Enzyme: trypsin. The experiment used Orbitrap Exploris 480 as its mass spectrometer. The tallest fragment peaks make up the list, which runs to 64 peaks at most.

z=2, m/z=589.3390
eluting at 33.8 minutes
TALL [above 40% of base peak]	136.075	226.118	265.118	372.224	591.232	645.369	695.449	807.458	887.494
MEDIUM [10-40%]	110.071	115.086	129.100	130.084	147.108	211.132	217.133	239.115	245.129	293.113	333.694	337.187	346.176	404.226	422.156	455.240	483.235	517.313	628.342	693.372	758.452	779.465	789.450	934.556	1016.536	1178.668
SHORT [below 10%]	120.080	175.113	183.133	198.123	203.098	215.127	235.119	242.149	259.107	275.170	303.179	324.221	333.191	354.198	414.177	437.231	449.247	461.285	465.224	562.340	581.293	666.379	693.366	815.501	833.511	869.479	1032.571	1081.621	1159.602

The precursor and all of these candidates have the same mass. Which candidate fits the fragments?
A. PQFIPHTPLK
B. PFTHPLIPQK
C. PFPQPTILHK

B, namely PFTHPLIPQK. Ion types: b and y; matched: 1 for A, 7 for B and 1 for C.

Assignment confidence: very strong, 99%
Peak labels:
275.170: y2
372.224: y3
695.449: y6
245.129: b2
346.176: b3
483.235: b4
693.372: b6
130.084: y1-17
465.224: b4-18
217.133: a2
455.240: a4
449.247: internal-THPL
461.285: internal-HPLI
110.071: imm. H
120.080: imm. F